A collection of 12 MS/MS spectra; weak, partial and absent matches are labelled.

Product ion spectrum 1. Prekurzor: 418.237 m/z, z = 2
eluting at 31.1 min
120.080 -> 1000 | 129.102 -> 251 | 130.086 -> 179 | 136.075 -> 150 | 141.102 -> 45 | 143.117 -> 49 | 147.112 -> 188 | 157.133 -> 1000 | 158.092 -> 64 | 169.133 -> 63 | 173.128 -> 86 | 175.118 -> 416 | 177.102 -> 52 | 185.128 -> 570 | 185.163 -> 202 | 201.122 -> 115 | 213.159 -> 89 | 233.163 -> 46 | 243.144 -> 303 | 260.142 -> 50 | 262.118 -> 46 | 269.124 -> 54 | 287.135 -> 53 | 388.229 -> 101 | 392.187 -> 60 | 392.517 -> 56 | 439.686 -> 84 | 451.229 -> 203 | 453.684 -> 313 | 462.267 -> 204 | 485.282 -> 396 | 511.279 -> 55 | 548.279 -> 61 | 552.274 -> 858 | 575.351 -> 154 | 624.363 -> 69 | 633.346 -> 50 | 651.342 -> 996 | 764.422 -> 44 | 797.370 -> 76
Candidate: ALVTFER
Match probability: 90%
Species: Caenorhabditis elegans
Neutral mass: 834.459 Da
Labelled peaks: 175.118 = y1, 451.229 = y3, 552.274 = y4, 651.342 = y5, 764.422 = y6, 185.128 = b2, 158.092 = y1-NH3, 287.135 = y2-NH3, 157.133 = a2, 173.128 = int. VT-CO, 185.163 = int. LV-CO, 201.122 = int. VT, 213.159 = int. LV, 120.080 = imm(F)

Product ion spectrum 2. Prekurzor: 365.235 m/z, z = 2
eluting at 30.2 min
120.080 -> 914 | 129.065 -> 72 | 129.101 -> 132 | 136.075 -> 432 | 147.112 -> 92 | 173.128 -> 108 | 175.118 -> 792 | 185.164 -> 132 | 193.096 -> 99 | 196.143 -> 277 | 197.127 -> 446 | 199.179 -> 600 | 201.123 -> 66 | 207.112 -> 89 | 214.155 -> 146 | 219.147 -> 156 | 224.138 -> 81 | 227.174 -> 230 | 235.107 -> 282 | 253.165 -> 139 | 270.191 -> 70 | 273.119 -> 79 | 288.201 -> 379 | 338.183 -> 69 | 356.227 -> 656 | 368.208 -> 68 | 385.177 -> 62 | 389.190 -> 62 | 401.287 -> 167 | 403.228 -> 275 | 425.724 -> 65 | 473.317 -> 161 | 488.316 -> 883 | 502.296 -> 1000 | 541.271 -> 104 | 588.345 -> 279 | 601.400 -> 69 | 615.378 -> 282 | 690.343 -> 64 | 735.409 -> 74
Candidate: none found
Neutral mass: 728.455 Da

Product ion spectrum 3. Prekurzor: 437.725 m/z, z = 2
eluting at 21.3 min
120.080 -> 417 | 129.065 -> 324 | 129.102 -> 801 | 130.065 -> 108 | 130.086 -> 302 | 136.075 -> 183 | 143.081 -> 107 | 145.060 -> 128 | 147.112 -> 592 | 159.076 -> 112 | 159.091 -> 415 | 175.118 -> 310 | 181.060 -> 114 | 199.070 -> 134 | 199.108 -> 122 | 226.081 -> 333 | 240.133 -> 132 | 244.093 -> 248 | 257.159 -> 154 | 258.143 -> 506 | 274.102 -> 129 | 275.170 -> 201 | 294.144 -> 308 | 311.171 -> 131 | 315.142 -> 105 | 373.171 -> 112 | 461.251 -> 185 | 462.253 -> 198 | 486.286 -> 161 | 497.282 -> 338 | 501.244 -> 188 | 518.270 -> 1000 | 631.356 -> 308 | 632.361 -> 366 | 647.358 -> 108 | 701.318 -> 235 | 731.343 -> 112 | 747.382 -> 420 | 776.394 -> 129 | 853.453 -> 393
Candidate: no reliable match
Neutral mass: 873.435 Da

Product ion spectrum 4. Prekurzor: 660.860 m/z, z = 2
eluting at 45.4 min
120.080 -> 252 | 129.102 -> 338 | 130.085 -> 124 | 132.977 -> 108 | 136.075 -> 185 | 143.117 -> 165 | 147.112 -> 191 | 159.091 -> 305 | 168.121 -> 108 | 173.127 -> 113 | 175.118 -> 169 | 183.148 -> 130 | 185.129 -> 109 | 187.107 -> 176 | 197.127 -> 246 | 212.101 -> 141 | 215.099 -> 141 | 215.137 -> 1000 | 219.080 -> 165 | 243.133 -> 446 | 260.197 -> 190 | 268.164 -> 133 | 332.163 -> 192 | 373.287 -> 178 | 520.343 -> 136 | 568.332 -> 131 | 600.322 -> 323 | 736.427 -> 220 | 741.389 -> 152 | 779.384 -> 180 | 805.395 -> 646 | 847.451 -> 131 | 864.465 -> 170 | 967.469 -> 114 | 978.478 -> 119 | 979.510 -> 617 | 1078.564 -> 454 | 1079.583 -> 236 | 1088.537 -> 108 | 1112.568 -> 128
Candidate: EIVDQSEFLLK
Match probability: 90%
Species: Caenorhabditis elegans
Neutral mass: 1319.705 Da
Labelled peaks: 147.112 = y1, 260.197 = y2, 373.287 = y3, 520.343 = y4, 736.427 = y6, 864.465 = y7, 979.510 = y8, 1078.564 = y9, 243.133 = b2, 129.102 = y1-H2O, 130.085 = y1-NH3, 847.451 = y7-NH3, 215.137 = a2, 187.107 = int. VD-CO, 215.099 = int. VD, 120.080 = imm(F)

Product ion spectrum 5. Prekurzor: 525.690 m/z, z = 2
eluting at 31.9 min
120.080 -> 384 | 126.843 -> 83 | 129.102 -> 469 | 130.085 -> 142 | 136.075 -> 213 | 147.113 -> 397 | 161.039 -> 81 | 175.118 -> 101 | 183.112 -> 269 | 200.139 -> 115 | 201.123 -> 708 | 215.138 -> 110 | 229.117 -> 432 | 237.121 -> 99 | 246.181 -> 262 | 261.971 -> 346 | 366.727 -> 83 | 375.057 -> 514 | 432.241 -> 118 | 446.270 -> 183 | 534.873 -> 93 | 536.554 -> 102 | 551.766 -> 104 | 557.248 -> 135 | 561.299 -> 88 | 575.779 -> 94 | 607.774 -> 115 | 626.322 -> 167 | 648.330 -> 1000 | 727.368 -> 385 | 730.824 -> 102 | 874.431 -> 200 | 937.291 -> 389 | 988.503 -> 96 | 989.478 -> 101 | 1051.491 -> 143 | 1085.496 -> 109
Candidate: none found
Neutral mass: 1049.365 Da

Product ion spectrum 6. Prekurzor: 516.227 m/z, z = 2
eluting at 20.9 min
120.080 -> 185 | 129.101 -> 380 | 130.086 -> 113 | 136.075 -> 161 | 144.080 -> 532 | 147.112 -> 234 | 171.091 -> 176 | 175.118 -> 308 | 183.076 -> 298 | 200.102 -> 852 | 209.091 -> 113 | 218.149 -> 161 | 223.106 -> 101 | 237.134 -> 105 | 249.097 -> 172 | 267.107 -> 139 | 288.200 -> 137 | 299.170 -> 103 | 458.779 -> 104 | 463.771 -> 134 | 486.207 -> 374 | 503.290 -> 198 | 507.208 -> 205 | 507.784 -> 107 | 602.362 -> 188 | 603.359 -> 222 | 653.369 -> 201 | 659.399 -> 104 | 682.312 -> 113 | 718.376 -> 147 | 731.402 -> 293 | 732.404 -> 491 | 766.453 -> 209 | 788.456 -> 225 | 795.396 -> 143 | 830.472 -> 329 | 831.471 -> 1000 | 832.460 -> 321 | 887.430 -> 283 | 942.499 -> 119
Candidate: not identified
Neutral mass: 1030.439 Da

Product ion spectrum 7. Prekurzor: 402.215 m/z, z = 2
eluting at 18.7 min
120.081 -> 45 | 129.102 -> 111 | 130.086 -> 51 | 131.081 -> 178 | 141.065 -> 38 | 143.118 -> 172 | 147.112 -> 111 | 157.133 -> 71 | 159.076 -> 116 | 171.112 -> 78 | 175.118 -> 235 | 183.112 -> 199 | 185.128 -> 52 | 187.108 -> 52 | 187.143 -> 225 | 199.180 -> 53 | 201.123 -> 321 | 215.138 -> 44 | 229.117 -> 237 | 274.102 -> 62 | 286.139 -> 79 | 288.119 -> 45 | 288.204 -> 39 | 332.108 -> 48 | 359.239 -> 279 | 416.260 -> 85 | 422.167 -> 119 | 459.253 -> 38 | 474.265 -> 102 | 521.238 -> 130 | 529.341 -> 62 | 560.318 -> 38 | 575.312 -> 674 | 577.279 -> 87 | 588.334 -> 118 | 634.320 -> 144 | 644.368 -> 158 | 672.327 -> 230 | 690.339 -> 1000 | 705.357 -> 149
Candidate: IDTDAIR
Match probability: 90%
Not ruled out: LDTDALR 5%
Mass alone cannot separate the I and L versions.
Neutral mass: 802.415 Da
Labelled peaks under the best match: 175.118 = y1, 288.204 = y2, 359.239 = y3, 474.265 = y4, 575.312 = y5, 690.339 = y6, 229.117 = b2, 672.327 = y6-H2O, 201.123 = a2, 157.133 = int. AI-CO, 185.128 = int. AI, 288.119 = int. TDA, 332.108 = int. DTD

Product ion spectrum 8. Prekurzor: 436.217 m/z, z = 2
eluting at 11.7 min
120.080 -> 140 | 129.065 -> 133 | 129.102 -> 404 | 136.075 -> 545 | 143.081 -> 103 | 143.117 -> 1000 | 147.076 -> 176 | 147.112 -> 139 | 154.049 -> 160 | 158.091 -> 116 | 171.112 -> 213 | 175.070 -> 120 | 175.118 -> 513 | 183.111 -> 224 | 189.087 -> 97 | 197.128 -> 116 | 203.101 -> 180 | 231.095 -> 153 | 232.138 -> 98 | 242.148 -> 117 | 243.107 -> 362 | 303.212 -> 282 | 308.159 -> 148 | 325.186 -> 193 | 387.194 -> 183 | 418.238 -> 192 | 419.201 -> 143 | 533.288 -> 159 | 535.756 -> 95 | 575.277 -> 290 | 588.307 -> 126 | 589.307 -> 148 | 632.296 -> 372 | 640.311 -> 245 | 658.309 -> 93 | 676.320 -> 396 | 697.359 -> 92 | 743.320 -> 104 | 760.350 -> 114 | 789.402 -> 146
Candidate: no peptide assigned
Neutral mass: 870.419 Da

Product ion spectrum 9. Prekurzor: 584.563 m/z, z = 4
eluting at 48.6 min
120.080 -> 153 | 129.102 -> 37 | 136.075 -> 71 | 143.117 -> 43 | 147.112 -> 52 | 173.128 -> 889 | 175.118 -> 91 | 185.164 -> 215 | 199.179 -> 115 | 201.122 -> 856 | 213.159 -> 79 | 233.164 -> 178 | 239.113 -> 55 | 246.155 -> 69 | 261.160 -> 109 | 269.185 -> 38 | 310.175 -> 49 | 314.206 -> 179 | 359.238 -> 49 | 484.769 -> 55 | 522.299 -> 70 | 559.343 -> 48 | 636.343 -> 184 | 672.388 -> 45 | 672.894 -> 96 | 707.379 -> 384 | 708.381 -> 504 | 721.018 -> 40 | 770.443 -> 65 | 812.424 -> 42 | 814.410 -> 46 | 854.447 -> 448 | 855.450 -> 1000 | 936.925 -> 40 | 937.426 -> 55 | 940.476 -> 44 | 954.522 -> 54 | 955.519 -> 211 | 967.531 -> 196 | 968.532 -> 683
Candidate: no reliable match
Neutral mass: 2334.223 Da

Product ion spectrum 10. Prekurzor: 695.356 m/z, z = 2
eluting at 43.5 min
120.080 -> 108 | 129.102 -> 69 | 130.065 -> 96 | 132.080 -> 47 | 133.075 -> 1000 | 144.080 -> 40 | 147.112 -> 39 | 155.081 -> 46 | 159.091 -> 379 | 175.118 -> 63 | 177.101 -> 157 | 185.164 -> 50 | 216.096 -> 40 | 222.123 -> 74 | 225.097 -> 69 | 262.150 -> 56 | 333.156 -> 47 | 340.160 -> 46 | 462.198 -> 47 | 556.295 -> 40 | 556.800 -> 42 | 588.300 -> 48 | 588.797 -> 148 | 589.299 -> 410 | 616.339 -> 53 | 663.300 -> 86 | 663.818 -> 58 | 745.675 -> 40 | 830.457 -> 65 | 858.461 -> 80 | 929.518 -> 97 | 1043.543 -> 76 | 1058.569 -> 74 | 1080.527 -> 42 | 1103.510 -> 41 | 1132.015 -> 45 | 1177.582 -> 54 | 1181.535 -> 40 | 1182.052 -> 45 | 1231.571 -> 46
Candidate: AGAFNAELAAIGER
Match probability: 80%
Neutral mass: 1388.697 Da
Labelled peaks: 175.118 = y1, 616.339 = y6, 858.461 = y8, 1043.543 = y10, 120.080 = imm(F)

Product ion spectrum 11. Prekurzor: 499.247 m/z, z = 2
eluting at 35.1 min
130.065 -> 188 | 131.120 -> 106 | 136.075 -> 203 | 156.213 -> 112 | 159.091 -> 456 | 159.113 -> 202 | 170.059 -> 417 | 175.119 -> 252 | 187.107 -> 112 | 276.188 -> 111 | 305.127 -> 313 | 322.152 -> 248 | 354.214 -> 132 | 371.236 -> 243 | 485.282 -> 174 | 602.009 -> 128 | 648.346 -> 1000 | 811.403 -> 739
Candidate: WYYNPVR
Match probability: 98%
Species: Caenorhabditis elegans
Neutral mass: 996.479 Da
Labelled peaks: 175.119 = y1, 371.236 = y3, 485.282 = y4, 648.346 = y5, 811.403 = y6, 354.214 = y3-NH3, 322.152 = a2, 136.075 = imm(Y), 159.091 = imm(W)

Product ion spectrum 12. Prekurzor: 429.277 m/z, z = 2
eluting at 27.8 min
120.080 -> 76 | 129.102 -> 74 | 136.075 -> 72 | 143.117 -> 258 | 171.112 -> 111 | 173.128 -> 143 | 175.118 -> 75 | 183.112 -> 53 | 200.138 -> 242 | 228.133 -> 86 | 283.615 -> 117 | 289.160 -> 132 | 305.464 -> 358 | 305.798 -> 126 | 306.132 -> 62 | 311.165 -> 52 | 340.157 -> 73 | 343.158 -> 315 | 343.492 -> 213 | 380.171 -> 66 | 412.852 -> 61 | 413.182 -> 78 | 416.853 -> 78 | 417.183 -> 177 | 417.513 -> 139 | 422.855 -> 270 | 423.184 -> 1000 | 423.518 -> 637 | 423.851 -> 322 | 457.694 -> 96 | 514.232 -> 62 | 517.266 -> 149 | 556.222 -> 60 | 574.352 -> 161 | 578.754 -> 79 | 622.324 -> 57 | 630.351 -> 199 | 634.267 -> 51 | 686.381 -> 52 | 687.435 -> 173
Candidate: AVIGVVTAK
Match probability: 50%
Not ruled out: AVIEKGLK 5%
More than one sequence is compatible with the scan.
Neutral mass: 856.539 Da
Labelled peaks under the best match: 574.352 = y6, 687.435 = y7, 171.112 = b2, 129.102 = y1-H2O, 200.138 = y2-H2O, 143.117 = a2

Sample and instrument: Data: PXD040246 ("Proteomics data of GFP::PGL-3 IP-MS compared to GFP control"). Sample from Caenorhabditis elegans. Recorded for this sample: material: embryos; treatment: heat stress (26 °C); extract: GFP-Trap immunoprecipitation. Digestion protease: trypsin. Peptides were fragmented with HCD and the spectra were recorded on Orbitrap Exploris 480.